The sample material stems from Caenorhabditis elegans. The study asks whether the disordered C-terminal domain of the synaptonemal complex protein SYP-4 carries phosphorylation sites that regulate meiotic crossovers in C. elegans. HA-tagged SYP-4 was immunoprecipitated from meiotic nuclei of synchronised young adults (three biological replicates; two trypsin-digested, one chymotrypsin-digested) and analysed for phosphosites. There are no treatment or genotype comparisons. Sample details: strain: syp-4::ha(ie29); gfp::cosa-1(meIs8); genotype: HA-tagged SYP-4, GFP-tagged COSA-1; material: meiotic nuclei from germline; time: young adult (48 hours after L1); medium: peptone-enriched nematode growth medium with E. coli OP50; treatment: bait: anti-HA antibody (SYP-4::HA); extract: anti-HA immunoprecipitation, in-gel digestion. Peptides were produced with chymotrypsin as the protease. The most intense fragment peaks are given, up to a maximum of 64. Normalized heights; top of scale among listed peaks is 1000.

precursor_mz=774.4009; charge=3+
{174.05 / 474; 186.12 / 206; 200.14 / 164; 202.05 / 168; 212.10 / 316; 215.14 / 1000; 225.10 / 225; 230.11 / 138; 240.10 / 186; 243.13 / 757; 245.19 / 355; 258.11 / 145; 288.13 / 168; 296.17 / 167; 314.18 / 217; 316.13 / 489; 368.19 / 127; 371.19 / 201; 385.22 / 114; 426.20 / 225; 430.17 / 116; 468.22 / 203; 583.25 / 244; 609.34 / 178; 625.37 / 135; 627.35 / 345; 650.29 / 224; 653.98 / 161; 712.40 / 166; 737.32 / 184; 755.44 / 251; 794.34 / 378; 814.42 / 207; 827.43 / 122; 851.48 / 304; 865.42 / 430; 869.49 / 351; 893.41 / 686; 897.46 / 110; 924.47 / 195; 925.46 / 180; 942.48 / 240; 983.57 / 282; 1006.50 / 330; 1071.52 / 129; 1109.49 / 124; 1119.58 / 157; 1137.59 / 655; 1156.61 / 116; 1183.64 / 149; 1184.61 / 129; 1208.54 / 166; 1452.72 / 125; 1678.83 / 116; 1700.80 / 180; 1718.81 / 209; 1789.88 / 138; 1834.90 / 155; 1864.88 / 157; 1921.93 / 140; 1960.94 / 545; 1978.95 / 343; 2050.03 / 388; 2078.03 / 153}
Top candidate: LEQGKAKNPW(+31.99)PNVDSHSGVLL
Estimated probability: 0.90
Modifications: dioxidation on W10 | Chemical formula: C102H161N29O33 | Calculated monoisotopic mass: 2320.1812 Da | Taxon: Caenorhabditis elegans | Measured neutral mass: 2320.181 Da | Order taken from the database: L1-E2, G4-A6, P9-W10, P11-V13, H16-V19
Identified fragments: 215.14: a2, 243.13: b2, 245.19: y2, 314.18: internal QGK, 371.19: b3, 385.22: internal QGKA, 426.20: internal PNVD, 430.17: internal NPW(+31.99), 609.34: b6-H2O, 625.37: y6, 627.35: b6, 650.29: internal PNVDSH, 712.40: y7, 755.44: b7, 827.43: y8, 851.48: b8-H2O, 869.49: b8, 1119.58: y11-H2O, 1137.59: y11, 1156.61: a10, 1184.61: b10, 1452.72: y13, 1678.83: b15-H2O